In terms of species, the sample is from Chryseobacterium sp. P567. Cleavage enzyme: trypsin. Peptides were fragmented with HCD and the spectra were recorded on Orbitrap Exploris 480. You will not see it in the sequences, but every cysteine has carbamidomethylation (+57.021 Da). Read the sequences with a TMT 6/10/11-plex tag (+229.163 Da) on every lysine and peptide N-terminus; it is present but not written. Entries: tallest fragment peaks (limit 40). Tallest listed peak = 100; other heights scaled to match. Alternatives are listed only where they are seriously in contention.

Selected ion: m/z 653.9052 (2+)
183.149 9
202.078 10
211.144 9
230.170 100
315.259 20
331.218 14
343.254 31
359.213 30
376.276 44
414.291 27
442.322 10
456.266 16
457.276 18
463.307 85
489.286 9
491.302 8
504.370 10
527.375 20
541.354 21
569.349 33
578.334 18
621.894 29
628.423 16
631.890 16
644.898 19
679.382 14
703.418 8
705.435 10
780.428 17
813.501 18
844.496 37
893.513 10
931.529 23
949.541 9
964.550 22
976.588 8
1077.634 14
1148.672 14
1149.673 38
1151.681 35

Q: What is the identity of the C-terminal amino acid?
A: Lysine (K)

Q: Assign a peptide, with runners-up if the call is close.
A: TGTLTLDK [very strong, 99%]

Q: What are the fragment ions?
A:
- 376.276: y1
- 491.302: y2
- 705.435: y4
- 976.588: y7
- 331.218: b1
- 489.286: b3
- 703.418: b5
- 931.529: b7
- 644.898: parent-H2O++
- 230.170: whole tag

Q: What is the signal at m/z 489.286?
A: At m/z 489.286 the ion is b3, which denotes the first 3 residues (TGT), charge 1+.

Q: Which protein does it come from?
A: Magnesium-transporting ATPase, P-type 1 (mgtA, A0AAD0Z0D1, Chryseobacterium indologenes), residues 355 to 362.